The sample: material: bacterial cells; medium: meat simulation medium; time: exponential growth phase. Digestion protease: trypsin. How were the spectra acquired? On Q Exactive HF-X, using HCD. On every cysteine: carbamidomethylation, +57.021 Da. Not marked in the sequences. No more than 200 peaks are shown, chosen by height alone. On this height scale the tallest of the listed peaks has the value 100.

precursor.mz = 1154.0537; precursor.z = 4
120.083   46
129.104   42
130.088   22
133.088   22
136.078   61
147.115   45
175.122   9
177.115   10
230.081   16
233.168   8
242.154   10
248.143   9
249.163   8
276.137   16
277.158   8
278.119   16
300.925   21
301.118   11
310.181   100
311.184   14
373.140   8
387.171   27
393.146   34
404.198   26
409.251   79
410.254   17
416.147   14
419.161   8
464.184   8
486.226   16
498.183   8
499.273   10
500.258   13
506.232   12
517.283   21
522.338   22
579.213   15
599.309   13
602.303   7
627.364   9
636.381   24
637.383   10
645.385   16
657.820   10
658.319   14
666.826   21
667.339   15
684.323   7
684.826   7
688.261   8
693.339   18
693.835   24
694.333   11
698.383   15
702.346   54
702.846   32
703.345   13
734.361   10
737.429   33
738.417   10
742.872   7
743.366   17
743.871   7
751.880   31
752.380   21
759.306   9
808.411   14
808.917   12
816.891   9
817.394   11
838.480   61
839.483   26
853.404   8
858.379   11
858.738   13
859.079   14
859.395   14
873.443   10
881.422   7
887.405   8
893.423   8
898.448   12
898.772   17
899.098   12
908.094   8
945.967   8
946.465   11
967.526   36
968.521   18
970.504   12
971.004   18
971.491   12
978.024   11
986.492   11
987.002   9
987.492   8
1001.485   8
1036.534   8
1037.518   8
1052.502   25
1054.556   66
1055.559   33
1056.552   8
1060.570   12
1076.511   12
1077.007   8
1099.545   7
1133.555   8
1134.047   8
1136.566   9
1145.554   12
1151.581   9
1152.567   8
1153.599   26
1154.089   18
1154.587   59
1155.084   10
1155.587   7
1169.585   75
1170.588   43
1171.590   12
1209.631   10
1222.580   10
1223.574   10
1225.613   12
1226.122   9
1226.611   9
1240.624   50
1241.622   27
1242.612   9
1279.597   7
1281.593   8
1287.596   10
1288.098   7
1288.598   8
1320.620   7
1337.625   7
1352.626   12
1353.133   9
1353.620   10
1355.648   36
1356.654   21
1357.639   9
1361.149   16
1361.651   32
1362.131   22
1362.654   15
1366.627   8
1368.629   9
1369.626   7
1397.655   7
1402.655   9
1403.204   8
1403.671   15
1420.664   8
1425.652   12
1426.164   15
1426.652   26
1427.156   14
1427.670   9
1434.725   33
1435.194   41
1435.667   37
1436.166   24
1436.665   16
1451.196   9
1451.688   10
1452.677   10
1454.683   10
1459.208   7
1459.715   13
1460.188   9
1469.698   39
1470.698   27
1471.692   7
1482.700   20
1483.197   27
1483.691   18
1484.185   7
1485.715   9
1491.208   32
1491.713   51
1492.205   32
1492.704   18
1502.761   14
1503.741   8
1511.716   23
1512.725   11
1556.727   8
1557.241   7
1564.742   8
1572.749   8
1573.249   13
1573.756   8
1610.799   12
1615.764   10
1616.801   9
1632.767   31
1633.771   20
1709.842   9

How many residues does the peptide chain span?
It has 39 residues.

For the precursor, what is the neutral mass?
By the relation M = (m/z − 1.00728) × 4, M is 4612.186 Da.

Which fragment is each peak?
147.115 = y1; 310.181 = y2; 409.251 = y3; 522.338 = y4; 636.381 = y5; 737.429 = y6; 838.480 = y7; 967.526 = y8; 1054.556 = y9; 1169.585 = y10; 1240.624 = y11; 1355.648 = y12; 1469.698 = y13; 1632.767 = y14; 816.891 = y14^2; 1362.131 = y23^2; 1435.667 = y24^2; 276.137 = b2; 404.198 = b3; 517.283 = b4; 645.385 = b5; 602.303 = b10^2; 666.826 = b11^2; 1403.671 = b12; 702.346 = b12^2; 1502.761 = b13; 751.880 = b13^2; 808.411 = b14^2; 945.967 = b16^2; 1076.511 = b18^2; 1287.596 = b22^2; 858.738 = b22^3; 1361.149 = b23^2; 1491.208 = b25^2; 1572.749 = b26^2; 129.104 = y1-H2O; 130.088 = y1-NH3; 1036.534 = y9-H2O; 1037.518 = y9-NH3; 1151.581 = y10-H2O; 1337.625 = y12-H2O; 1222.580 = y21-H2O^2; 387.171 = b3-NH3; 499.273 = b4-H2O; 500.258 = b4-NH3; 627.364 = b5-H2O; 970.504 = b8-NH3; 657.820 = b11-H2O^2; 658.319 = b11-NH3^2; 693.339 = b12-H2O^2; 693.835 = b12-NH3^2; 1485.715 = b13-NH3; 742.872 = b13-H2O^2; 743.366 = b13-NH3^2; 1352.626 = b23-NH3^2; 1482.700 = b25-NH3^2; 248.143 = a2; 230.081 = int. ND; 242.154 = int. QL; 249.163 = int. IY-CO; 277.158 = int. IY; 278.119 = int. YN; 301.118 = int. NDA; 393.146 = int. YND; 416.147 = int. NDAD; 464.184 = int. YNDA; 506.232 = int. IYND; 120.083 = imm F; 136.078 = imm Y; 311.184 = y2 iso1; 410.254 = y3 iso1; 637.383 = y5 iso1; 694.333 = b12-NH3^2 iso1; 702.846 = b12^2 iso1; 703.345 = b12^2 iso2; 743.871 = b13-NH3^2 iso1; 752.380 = b13^2 iso1; 808.917 = b14^2 iso1; 817.394 = y14^2 iso1; 839.483 = y7 iso1; 859.079 = b22^3 iso1; 946.465 = b16^2 iso1; 968.521 = y8 iso1; 1055.559 = y9 iso1; 1077.007 = b18^2 iso1; 1170.588 = y10 iso1; 1171.590 = y10 iso2; 1241.622 = y11 iso1; 1288.098 = b22^2 iso1; 1288.598 = b22^2 iso2; 1353.133 = b23-NH3^2 iso1; 1356.654 = y12 iso1; 1361.651 = b23^2 iso1; 1436.166 = y24^2 iso1; 1436.665 = y24^2 iso2; 1470.698 = y13 iso1; 1471.692 = y13 iso2; 1483.197 = b25-NH3^2 iso1; 1483.691 = b25-NH3^2 iso2; 1484.185 = b25-NH3^2 iso3; 1491.713 = b25^2 iso1; 1492.205 = b25^2 iso2; 1492.704 = b25^2 iso3; 1573.249 = b26^2 iso1; 1573.756 = b26^2 iso2; 1633.771 = y14 iso1

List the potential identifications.
QFQLKPMNSEEAVLQM[Oxidation]NM[Oxidation]LGHDFFIYNDADSETTNIVYK
Confidence in the match: 0.99

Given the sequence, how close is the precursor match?
By calculation the m/z is 1154.0382, which means an error of +13.4 ppm.

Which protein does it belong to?
Ribosome hibernation promoting factor (raiA, A0A1D2KJE2, Brochothrix thermosphacta), residues 129 to 167.

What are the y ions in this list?
y1, y2, y3, y4, y5, y6, y7, y8, y9, y10, y11, y12, y13, y14, y23 and y24.

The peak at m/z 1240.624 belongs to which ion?
m/z 1240.624 is y11: the last 11 residues (ADSETTNIVYK), charge 1+.